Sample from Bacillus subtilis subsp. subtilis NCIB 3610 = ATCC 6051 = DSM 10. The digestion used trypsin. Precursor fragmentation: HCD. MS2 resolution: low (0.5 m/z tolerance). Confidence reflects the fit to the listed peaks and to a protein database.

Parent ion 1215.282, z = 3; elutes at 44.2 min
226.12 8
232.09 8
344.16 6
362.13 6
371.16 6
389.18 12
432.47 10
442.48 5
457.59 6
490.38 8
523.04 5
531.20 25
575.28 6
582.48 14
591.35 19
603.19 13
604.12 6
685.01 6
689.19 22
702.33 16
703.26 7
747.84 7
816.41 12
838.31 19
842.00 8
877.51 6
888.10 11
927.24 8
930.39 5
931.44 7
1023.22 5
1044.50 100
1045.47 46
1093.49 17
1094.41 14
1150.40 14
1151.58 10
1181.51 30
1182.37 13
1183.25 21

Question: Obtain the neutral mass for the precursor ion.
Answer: 3642.824 Da, where the mass equals 3 times (m/z − 1.00728).

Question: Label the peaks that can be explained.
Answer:
232.09: y(2)
1044.50: y(10)
1181.51: y(11)
591.35: y(11)^2
747.84: y(14)^2
842.00: y(16)^2
877.51: y(17)^2
927.24: y(18)^2
685.01: y(20)^3
226.12: b(2)
389.18: b(3)
490.38: b(4)
603.19: b(5)
702.33: b(6)
816.41: b(7)
1093.49: b(9)
1150.40: b(10)
371.16: b(3)-H2O
575.28: a(5)
604.12: b(5) isotope
703.26: b(6) isotope
1045.47: y(10) isotope
1094.41: b(9) isotope
1151.58: b(10) isotope
1182.37: y(11) isotope

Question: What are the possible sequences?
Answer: KPYTLVNNYGPTENTVVATSAEIHPEEGSLSIGR
Probability correct: 99%

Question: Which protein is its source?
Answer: Surfactin synthase subunit 1 (srfAA, P27206), residues 2820 to 2853; it is shared, with other genes numbering 1.

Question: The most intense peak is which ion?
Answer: The ion y(10) gives the peak at m/z 1044.50; it corresponds to the last 10 residues (PEEGSLSIGR), charge 1+.